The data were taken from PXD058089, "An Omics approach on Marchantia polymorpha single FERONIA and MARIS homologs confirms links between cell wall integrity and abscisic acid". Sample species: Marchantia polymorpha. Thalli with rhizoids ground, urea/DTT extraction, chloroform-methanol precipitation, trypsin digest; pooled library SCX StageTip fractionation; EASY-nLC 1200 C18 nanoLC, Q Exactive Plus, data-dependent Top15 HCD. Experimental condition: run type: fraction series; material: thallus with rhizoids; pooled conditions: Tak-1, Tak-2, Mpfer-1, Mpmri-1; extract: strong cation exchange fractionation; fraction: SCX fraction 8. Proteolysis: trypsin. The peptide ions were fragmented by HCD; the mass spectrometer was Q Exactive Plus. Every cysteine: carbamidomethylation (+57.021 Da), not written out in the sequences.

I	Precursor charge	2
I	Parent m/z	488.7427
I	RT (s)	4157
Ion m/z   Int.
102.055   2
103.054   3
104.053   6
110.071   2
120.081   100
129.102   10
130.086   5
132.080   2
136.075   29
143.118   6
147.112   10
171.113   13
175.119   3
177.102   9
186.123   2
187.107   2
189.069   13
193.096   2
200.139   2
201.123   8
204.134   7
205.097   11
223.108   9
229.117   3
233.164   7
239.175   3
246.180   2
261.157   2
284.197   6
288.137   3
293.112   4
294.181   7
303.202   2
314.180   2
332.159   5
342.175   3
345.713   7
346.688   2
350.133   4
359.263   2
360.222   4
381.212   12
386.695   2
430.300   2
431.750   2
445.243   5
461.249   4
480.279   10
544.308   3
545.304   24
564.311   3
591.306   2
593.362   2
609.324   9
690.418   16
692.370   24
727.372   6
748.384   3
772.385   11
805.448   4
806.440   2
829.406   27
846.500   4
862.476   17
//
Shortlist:
- FGYEVSFK [0.99]
Modified residues: none
Theoretical neutral mass: 975.4702 Da
Intensity explained: 54%
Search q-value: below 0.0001
Precursor neutral mass: 975.471 Da
Order not fixed by the main ion series: none
Ion assignments: 102.055 is immonium E, 120.081 is immonium F, 129.102 is y1-H2O, 130.086 is y1-NH3, 136.075 is immonium Y, 147.112 is y1, 177.102 is a2, 187.107 is internal VS, 201.123 is internal EV-CO, 205.097 is b2, 229.117 is internal EV, 293.112 is internal YE, 294.181 is y2, 350.133 is internal GYE, 381.212 is y3, 386.695 is y6^2+, 480.279 is y4, 591.306 is y5-H2O, 609.324 is y5, 772.385 is y6, 829.406 is y7